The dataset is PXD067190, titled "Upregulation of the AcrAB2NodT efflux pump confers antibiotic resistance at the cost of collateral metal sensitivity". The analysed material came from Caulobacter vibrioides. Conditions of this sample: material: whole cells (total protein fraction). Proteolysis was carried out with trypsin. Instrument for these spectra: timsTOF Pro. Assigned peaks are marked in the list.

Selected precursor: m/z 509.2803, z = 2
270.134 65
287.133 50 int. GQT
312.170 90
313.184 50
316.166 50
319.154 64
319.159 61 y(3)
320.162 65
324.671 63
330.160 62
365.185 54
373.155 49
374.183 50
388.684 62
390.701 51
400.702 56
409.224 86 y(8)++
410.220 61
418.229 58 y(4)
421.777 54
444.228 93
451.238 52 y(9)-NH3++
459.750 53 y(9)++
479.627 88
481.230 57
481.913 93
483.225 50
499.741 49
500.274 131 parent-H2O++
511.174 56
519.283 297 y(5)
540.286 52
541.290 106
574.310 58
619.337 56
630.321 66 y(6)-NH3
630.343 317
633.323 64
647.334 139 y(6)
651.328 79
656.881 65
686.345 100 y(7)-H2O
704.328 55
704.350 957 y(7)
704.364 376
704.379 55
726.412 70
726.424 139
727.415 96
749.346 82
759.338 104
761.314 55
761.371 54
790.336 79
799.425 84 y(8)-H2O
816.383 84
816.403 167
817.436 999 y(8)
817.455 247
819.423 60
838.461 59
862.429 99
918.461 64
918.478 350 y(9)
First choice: VTLGQTVGDK
Conf.: confident
Also possible: none in contention
Precursor error: -4.1 ppm
Bond coverage: 7 of 9
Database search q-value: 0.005
Protein: HlyD family secretion protein (CC_0808, Q9AA03)
Residues: 337-346
Neutral mass: 1016.546 Da